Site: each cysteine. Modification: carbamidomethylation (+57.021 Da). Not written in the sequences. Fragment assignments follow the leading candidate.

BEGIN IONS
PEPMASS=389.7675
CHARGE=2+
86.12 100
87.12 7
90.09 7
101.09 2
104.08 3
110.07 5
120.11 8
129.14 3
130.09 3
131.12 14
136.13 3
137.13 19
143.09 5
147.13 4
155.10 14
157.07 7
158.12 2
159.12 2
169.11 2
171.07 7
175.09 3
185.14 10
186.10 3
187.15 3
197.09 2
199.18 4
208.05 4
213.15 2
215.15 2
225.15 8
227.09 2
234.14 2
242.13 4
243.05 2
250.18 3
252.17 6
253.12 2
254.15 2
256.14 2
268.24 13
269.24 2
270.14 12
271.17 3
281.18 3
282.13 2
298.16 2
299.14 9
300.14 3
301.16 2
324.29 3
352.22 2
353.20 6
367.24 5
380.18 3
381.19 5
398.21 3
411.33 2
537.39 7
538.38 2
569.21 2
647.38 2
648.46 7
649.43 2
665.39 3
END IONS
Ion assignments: 137.13 = y1-H2O, 155.10 = y1, 225.15 = b2-NH3, 242.13 = b2, 250.18 = y2-H2O, 268.24 = y2, 281.18 = b3-H2O, 299.14 = b3, 367.24 = y3, 537.39 = y5, 538.38 = y5+i, 647.38 = y6-H2O, 648.46 = y6-NH3, 649.43 = y6-NH3+i, 665.39 = y6
Call: LQGLVLK[+8.0142] - 0.99
Share of listed intensity explained: 27% | Protein: Serine/threonine-protein kinase Nek9 (NEK9, Q8TD19) | Residues: 902-908 | Observed mass: 777.520 Da

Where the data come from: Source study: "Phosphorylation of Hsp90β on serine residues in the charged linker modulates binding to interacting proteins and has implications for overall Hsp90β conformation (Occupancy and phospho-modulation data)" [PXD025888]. The material is from Homo sapiens. Run on Orbitrap Fusion. Expect fragment mass errors of up to 0.5 m/z.